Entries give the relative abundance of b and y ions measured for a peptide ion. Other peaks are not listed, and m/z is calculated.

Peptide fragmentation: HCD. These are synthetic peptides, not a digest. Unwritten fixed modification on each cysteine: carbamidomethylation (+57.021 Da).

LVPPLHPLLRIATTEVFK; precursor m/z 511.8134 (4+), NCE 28
147.113:0.024 (y1)
213.160:0.089 (b2)
294.181:0.023 (y2)
393.250:0.010 (y3)
463.282:0.081 (y12 3+)
508.968:0.023 (y13 3+)
546.663:0.002 (y14 3+)
579.014:0.145 (y15 3+)
589.351:0.013 (y10 2+)
611.365:1.000 (y16 3+)
644.387:0.002 (y17 3+)
645.893:0.008 (y11 2+)
694.419:0.072 (y12 2+)
762.948:0.032 (y13 2+)
819.490:0.020 (y14 2+)
868.017:0.059 (y15 2+)

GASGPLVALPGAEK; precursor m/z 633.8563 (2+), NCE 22
129.066:0.028 (b2)
147.113:0.019 (y1)
216.098:0.039 (b3)
273.119:0.075 (b4)
276.155:0.037 (y2)
347.193:0.007 (y3)
370.172:0.019 (b5)
404.214:0.018 (y4)
483.256:0.126 (b6)
497.800:0.582 (y10 2+)
501.267:0.542 (y5)
526.311:0.224 (y11 2+)
569.827:0.282 (y12 2+)
582.325:0.392 (b7)
605.346:0.018 (y13 2+)
614.351:0.289 (y6)
653.362:0.143 (b8)
685.388:1.000 (y7)
766.446:0.211 (b9)
784.456:0.314 (y8)
863.499:0.009 (b10)
897.540:0.051 (y9)
991.557:0.022 (b12)
994.593:0.222 (y10)
1051.615:0.056 (y11)
1120.600:0.014 (b13)
1138.647:0.027 (y12)

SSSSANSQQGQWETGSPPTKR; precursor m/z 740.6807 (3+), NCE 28
175.071:0.372 (b2)
175.119:0.077 (y1)
262.103:0.042 (b3)
299.687:0.130 (y5 2+)
349.135:0.055 (b4)
371.714:0.021 (y7 2+)
420.173:0.059 (b5)
422.238:0.088 (y8 2+)
486.759:0.047 (y9 2+)
501.314:0.029 (y4)
534.215:0.052 (b6)
579.799:0.107 (y10 2+)
598.367:0.324 (y5)
621.247:0.034 (b7)
672.339:0.303 (y12 2+)
685.399:0.054 (y6)
736.368:0.349 (y13 2+)
742.421:0.180 (y7)
800.397:0.316 (y14 2+)
843.468:0.237 (y8)
843.913:0.672 (y15 2+)
877.365:0.036 (b9)
900.935:1.000 (y16 2+)
936.453:0.583 (y17 2+)
972.511:0.141 (y9)
979.969:0.400 (y18 2+)
1023.485:0.566 (y19 2+)
1158.590:0.084 (y10)
1343.670:0.032 (y12)